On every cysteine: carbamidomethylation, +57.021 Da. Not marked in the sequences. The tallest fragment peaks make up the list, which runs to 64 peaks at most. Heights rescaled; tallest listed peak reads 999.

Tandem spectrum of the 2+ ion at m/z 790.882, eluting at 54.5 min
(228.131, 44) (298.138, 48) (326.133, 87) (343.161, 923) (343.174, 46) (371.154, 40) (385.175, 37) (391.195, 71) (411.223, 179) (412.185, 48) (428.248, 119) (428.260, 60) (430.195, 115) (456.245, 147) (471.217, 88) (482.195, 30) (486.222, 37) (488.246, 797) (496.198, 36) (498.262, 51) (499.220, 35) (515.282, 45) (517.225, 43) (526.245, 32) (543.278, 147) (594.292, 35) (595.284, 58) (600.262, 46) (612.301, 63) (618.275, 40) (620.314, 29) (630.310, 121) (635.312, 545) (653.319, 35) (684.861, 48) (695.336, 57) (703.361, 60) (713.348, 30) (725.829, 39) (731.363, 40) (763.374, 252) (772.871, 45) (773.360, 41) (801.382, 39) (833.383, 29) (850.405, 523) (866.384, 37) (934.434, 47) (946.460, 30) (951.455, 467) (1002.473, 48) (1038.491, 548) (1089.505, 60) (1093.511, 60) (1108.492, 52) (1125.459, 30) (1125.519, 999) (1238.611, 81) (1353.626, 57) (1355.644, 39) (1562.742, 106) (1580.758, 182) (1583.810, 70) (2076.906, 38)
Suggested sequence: LNDISSTSQFPSER
ID confidence: 99%
Modified residues: none
Intensity explained: 81%
Bonds covered: 10 of 13
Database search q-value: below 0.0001
Species: Schizosaccharomyces pombe
Residues whose order the peaks leave open: L1-N2, S12-R14
Annotated peaks: 228.131 b2, 326.133 b3-NH3, 343.161 b3, 391.195 y3, 428.248 a4, 430.195 internal NDIS, 456.245 b4, 471.217 y4-NH3, 488.246 y4, 515.282 a5, 526.245 b5-NH3, 543.278 b5, 612.301 b6-H2O, 630.310 b6, 635.312 y5, 703.361 a7, 713.348 b7-H2O, 725.829 y13-NH3++, 731.363 b7, 763.374 y6, 833.383 y7-NH3, 850.405 y7, 934.434 y8-NH3, 946.460 b9, 951.455 y8, 1038.491 y9, 1093.511 b10, 1108.492 y10-NH3, 1125.519 y10, 1238.611 y11, 1353.626 y12, 1580.758 precursor

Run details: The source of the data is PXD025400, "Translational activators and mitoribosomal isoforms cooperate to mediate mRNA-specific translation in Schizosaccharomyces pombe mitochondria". Sample organism: Schizosaccharomyces pombe 927. Sample conditions: material: mitochondria; extract: anti-cMyc immunoprecipitate. Proteolysis: trypsin. Mass spectrometer: timsTOF Pro.